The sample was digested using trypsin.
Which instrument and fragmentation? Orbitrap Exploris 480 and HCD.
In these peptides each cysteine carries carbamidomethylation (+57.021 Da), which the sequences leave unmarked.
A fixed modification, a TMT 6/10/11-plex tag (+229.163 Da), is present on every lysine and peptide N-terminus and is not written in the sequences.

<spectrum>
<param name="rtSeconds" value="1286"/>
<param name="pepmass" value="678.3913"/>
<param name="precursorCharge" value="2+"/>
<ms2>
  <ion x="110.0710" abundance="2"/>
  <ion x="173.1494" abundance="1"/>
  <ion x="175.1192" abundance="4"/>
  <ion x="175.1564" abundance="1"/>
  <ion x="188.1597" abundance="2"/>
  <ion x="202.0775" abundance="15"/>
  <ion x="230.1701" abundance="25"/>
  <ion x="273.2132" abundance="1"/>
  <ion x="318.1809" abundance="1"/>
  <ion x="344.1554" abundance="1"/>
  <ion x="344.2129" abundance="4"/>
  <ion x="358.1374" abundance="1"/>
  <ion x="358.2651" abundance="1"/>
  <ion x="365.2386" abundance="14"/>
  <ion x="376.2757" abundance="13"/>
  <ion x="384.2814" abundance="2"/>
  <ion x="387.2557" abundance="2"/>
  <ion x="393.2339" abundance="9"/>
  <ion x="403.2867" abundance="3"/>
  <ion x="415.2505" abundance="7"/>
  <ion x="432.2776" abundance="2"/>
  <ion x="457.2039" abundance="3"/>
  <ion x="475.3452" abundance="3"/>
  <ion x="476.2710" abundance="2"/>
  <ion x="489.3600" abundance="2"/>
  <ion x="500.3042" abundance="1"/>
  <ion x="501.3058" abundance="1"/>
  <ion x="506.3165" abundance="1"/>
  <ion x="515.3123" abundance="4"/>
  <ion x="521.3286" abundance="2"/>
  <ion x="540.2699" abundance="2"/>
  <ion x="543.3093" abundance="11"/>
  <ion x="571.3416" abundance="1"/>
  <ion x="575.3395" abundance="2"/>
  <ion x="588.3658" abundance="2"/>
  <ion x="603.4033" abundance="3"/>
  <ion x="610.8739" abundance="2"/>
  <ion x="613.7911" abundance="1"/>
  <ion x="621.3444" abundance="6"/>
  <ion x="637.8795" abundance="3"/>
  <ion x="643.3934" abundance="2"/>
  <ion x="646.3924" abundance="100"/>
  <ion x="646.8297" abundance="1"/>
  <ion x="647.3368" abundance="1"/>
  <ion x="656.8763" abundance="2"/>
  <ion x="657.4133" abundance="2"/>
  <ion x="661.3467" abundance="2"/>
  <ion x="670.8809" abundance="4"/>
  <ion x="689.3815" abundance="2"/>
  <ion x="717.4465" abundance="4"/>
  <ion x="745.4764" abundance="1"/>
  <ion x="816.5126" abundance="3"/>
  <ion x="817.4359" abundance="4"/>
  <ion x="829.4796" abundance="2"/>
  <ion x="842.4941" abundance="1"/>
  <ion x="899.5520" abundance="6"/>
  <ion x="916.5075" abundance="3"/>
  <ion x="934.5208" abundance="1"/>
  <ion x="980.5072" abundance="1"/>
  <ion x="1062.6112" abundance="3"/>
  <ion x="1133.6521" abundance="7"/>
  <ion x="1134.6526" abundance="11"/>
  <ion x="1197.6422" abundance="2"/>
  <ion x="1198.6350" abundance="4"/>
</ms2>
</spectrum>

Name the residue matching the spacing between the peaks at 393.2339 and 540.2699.
The interval measures 147.0360 and matches methionine (M) with oxidation, residue mass 147.0354.

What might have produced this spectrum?
YM(+15.99)VNQVK - almost certain, 99%

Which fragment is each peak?
376.2757 y1; 475.3452 y2; 603.4033 y3; 717.4465 y4; 816.5126 y5; 393.2339 b1; 540.2699 b2; 980.5072 b6; 358.2651 y1-H2O; 899.5520 y6-CH4SO; 476.2710 b2-CH4SO; 575.3395 b3-CH4SO; 689.3815 b4-CH4SO; 817.4359 b5-CH4SO; 916.5075 b6-CH4SO; 365.2386 a1; 646.3924 prec-CH4SO++; 230.1701 intact tag

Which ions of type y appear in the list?
y1, y2, y3, y4 and y5.

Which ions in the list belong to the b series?
b1, b2 and b6.

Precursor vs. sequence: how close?
The m/z calculates to 678.3915, so the error is -0.3 ppm.